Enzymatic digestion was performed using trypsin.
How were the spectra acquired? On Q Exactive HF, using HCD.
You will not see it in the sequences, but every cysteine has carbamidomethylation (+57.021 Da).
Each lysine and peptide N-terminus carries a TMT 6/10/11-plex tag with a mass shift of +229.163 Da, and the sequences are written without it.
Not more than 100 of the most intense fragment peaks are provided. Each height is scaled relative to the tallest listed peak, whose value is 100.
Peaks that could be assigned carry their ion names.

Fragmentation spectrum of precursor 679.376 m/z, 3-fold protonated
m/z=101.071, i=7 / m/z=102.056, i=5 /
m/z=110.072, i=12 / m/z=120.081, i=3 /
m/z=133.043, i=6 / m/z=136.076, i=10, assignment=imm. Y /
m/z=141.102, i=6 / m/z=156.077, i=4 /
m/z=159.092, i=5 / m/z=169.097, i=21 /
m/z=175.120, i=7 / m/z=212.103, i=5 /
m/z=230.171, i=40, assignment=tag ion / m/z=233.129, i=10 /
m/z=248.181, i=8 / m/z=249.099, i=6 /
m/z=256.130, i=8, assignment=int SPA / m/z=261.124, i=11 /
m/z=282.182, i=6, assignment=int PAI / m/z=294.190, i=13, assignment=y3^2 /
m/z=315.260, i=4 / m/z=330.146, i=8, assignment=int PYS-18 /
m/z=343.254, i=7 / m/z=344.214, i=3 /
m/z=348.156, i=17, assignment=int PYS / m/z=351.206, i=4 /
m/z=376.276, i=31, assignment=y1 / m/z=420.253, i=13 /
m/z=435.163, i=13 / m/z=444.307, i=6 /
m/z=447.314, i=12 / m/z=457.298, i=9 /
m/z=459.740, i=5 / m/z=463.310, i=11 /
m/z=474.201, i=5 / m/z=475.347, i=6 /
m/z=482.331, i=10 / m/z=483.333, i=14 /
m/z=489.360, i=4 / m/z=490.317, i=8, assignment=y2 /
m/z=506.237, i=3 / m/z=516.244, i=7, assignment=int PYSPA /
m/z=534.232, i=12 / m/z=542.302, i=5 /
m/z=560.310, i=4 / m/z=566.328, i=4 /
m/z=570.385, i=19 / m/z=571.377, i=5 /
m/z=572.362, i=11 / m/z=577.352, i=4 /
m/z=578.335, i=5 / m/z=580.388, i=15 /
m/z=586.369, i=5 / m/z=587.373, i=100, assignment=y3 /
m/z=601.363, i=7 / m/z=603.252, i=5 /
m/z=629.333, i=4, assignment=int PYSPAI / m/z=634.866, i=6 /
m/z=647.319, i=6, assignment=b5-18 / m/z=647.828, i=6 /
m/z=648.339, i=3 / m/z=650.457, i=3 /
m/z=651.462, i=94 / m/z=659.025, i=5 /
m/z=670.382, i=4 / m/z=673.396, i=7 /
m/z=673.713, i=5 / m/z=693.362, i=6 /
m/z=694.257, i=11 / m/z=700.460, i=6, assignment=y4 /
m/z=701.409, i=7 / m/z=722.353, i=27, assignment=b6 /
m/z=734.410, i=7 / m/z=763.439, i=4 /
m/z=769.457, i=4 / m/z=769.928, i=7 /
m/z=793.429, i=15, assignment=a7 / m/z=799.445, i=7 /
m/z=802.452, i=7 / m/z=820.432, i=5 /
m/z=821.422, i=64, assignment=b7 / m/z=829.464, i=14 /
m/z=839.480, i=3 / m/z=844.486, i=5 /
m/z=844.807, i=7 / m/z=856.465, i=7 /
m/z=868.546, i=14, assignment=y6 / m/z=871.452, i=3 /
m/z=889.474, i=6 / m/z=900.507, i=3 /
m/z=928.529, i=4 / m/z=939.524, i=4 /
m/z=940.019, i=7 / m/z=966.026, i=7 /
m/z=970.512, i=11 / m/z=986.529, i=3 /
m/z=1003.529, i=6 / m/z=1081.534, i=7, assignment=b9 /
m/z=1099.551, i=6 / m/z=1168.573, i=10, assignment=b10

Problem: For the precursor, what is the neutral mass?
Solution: A neutral mass of 2035.106 Da follows from (m/z − 1.00728) × 3.

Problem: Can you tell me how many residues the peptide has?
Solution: 16 residues long.

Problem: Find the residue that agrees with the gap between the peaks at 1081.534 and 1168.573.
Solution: gap=87.039; residue=serine (S); residue mass=87.032

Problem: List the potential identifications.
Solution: SSSSSGVPYSPAIPNK, probability 0.99

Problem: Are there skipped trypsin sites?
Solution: No missed cleavages.

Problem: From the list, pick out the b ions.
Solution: b6, b7, b9 and b10.

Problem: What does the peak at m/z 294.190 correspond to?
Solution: The signal at m/z 294.190 is annotated y3^2: the last 3 residues (PNK), charge 2+.